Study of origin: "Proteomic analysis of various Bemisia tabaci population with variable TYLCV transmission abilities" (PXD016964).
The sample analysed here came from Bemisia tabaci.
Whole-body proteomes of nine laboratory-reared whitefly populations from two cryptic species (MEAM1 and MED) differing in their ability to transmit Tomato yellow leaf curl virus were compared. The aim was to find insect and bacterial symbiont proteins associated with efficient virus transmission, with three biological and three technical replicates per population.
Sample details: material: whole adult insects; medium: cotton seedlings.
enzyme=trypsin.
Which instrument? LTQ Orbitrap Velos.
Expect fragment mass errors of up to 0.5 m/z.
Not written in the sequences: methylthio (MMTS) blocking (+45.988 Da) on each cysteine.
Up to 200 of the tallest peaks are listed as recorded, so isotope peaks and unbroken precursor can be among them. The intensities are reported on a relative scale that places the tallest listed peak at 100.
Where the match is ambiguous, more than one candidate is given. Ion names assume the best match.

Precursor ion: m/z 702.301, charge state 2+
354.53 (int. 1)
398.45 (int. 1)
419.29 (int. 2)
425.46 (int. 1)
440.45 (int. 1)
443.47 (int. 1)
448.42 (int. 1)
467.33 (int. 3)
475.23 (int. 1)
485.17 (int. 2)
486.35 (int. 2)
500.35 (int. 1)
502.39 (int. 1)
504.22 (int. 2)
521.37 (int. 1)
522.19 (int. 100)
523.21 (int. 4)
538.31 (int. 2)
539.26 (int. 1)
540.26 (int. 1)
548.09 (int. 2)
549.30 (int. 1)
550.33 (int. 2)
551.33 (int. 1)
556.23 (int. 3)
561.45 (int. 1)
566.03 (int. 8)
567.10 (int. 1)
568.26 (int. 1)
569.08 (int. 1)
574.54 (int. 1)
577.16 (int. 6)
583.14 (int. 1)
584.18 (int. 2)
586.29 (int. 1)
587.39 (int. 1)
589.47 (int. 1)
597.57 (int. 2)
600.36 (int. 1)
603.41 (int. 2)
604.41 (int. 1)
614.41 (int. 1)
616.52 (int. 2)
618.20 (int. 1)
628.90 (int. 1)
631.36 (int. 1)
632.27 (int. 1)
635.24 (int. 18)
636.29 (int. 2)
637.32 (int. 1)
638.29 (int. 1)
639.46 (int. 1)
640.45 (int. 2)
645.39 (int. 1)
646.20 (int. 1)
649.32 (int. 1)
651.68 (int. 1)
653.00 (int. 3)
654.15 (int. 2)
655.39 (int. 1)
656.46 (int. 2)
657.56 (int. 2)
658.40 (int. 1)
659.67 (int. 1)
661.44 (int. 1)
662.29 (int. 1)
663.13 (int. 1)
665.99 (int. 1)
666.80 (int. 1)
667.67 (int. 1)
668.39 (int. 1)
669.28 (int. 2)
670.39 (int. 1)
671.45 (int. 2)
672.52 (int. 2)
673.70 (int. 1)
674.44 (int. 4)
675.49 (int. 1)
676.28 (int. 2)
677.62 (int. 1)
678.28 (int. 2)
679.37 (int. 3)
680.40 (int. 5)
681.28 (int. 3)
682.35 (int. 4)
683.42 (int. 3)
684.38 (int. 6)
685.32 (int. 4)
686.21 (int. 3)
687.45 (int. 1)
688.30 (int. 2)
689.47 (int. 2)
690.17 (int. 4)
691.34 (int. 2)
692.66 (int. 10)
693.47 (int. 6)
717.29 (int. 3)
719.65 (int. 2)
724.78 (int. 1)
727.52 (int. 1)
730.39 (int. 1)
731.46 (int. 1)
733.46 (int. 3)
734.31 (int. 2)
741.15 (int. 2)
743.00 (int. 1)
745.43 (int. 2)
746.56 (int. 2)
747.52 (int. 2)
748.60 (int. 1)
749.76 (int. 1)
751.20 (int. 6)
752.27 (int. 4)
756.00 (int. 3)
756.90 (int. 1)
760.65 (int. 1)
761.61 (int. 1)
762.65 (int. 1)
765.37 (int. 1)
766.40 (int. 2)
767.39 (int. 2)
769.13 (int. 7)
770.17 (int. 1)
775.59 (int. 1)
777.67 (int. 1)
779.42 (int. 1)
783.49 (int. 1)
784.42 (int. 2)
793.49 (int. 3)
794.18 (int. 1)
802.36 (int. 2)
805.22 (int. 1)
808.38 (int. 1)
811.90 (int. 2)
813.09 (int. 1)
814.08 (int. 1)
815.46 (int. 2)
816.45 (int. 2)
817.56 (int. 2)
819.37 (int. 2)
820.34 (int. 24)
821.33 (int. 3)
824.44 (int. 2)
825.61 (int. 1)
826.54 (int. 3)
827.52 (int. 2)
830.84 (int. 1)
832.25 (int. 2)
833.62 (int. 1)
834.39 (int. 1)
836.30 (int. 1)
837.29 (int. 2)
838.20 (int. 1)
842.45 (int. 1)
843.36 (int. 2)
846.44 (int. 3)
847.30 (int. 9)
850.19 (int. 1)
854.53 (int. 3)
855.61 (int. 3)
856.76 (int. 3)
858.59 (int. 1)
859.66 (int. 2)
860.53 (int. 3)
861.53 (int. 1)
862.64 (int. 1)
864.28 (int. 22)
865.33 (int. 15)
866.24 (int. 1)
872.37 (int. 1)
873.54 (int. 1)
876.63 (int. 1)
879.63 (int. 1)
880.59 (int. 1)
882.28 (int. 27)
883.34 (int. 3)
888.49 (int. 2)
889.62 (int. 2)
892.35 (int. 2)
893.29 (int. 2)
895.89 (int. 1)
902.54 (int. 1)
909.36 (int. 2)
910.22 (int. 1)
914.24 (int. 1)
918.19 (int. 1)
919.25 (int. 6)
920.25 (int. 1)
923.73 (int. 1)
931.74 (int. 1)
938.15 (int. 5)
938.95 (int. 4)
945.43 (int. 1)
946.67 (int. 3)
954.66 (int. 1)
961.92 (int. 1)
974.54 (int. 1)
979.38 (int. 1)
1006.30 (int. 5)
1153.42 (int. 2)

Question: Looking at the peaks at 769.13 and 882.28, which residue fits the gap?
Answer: The spacing comes out at 113.15. That corresponds to leucine or isoleucine (L/I), residue mass 113.08.

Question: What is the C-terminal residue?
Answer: It is arginine (R).

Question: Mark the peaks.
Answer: y4 522.19 | y5 635.24 | y7 820.34 | y8 919.25 | y9 1006.30 | y10 1153.42 | b5 584.18 | b7 769.13 | b8 882.28 | b5-H2O 566.03 | b7-H2O 751.20 | b8-H2O 864.28 | a5 556.23 | y4 M+1 523.21 | b5-H2O M+1 567.10 | y5 M+1 636.29 | b7 M+1 770.17 | y7 M+1 821.33 | b8 M+1 883.34 | y8 M+1 920.25

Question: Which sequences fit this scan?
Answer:
1) TCFSVNAIPTCR (confidence 0.99)

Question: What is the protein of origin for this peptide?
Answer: Vitellogenin (BEMITA_LOCUS684, A0A9N9ZZN6), residues 2161 to 2172.

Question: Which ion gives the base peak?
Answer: Identity of m/z 522.19: y4 - the last 4 residues (PTCR), charge 1+.

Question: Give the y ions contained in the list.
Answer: y4, y5, y7, y8, y9 and y10.

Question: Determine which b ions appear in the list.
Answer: b5, b7 and b8.